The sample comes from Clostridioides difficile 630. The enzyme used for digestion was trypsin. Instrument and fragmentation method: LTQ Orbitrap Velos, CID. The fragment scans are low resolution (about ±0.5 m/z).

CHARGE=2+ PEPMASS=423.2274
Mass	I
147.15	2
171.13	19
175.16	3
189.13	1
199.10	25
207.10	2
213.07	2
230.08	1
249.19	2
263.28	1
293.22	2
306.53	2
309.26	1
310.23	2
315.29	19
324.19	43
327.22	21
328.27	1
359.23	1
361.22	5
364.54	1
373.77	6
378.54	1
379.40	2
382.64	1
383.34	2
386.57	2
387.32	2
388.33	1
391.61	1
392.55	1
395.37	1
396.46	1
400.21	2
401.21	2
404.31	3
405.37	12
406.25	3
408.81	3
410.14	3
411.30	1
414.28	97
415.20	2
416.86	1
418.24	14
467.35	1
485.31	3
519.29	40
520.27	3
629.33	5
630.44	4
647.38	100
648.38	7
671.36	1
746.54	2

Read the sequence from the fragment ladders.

Precursor m/z 423.2274 at 2+ works out to 844.440 Da neutral mass.

Starting from water plus a proton (19.018), the y series reads from the C-terminus:
y1 175.16: +156.14 = R
y? 361.22: +186.06 = a gap, perhaps W, or A + D, or E + G, or S + V
y? 418.24: +57.02 = G
y? 519.29: +101.05 = T
y? 647.38: +128.09 = K/Q
y? 746.54: +99.16 = V
The last y ion falls 98.91 short of MH+, which corresponds to V

From a start of one proton (1.007), the b ions read from the N-terminal end:
b2 199.10: +198.09 = a gap, perhaps P + T, or V + V
b3 327.22: +128.12 = K/Q
b5 485.31: +158.09 = a gap, perhaps A + S, or G + T
Gap between the last b ion and the whole peptide (MH+, less water): 342.13 = a gap, perhaps R + W

Together the steps give VV(K/Q)TG{186.06}R, with each open stretch written as its mass.

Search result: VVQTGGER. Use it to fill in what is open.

186.06 Da is GE, whose residues add up to 186.064.
The whole peptide comes to 844.440 Da, against 844.440 measured.

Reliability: 99%
Fragment ions: a2 171.13; y1 175.16; b2 199.10; y6-H2O^2 315.29; y6^2 324.19; b3 327.22; y3 361.22; y7^2 373.77; y4-NH3 401.21; precursor-H2O^2 414.28; y4 418.24; b5 485.31; y5 519.29; y5 iso1 520.27; y6-H2O 629.33; y6 647.38; y6 iso1 648.38; y7 746.54